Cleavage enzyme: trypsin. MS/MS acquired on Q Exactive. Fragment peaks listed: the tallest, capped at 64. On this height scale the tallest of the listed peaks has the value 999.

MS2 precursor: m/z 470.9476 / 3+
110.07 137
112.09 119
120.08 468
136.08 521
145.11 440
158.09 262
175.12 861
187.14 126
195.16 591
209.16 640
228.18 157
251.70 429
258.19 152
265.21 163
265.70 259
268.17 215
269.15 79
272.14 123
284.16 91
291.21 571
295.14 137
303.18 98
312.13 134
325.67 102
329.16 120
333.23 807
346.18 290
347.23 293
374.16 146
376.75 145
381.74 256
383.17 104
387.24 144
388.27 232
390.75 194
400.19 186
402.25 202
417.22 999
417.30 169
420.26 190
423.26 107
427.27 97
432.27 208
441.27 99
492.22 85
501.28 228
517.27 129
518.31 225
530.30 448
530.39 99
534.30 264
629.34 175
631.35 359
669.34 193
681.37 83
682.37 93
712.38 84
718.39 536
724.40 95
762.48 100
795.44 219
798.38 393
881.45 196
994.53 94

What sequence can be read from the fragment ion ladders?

Precursor (3+) at m/z 470.9476: neutral mass 1409.821 Da.

We read the y series from the C-terminus, starting from water plus a proton (19.018):
y1 175.12: +156.10 = R
y3 346.18: +171.06 = a gap that could be G + N
y4 417.22: +71.04 = A
y5 530.30: +113.08 = L/I
y6 631.35: +101.05 = T
y7 718.39: +87.04 = S
y8 881.45: +163.06 = Y
y9 994.53: +113.08 = L/I
Going from the last y ion to the whole peptide (MH+): 416.30 = K(+144.10) with the terminal +144.10

b ions: N-terminus first, starting mass one proton (1.007):
b1 417.30: +416.29 = K(+144.10) with the terminal +144.10
b2 530.39: +113.09 = L/I

From these steps alone: [+144.1021]-K[+144.1021]LYSTLA{171.06}R. Leu and Ile weigh the same, so both are written L.

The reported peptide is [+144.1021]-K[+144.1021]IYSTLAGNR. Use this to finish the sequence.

GN accounts for the 171.06 gap (calc. 171.064).
Total: 1409.823 Da calculated, 1409.821 Da from the precursor.

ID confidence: secure
Fragment assignments:
mz,ion
112.09,immonium R-NH3
136.08,immonium Y
145.11,tag ion
158.09,y1-NH3
175.12,y1
209.16,b1^2
265.70,b2^2
272.14,y2-NH3
329.16,y3-NH3
346.18,y3
347.23,b3^2
381.74,b4-H2O^2
390.75,b4^2
400.19,y4-NH3
417.22,y4
417.30,b1
432.27,b5-H2O^2
441.27,b5^2
530.30,y5
530.39,b2
631.35,y6
718.39,y7
762.48,b4-H2O
881.45,y8
994.53,y9